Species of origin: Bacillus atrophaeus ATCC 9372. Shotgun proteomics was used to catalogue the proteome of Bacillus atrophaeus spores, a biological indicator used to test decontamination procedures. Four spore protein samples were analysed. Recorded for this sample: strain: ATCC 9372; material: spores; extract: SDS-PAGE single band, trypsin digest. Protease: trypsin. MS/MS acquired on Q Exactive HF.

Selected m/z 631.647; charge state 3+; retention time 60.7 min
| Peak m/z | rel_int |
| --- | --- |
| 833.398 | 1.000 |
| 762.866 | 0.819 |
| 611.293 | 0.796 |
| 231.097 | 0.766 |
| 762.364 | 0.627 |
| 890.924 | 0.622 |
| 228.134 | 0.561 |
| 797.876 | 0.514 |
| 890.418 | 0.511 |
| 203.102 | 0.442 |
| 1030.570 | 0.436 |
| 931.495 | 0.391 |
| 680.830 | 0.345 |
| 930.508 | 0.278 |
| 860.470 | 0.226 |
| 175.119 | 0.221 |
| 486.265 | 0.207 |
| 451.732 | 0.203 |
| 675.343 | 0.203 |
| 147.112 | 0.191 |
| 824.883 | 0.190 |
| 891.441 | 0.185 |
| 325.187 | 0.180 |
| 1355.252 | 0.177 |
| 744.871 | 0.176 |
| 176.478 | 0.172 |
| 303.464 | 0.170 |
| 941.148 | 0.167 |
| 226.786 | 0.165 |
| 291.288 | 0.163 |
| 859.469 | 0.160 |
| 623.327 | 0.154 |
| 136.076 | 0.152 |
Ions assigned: y1 +R 175.119; y7²⁺ 451.732; y11²⁺ 680.830; y12²⁺ +Y 762.364; y13²⁺ +A 797.876; y14²⁺ +A 833.398; y15²⁺ +N 890.418; b2 +LN 228.134; y14-NH3²⁺ 824.883; internal TIDR 486.265; Imm-Y 136.076; y12²⁺ M+1 762.866; y15²⁺ M+1 890.924
Top hit: LNAAYETIDRHAESFR [0.90]
Mods: none | Share of listed intensity explained: 52% | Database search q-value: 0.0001 | Neutral mass: 1891.919 Da | Order not shown by the fragments: E6-D9, R10-F15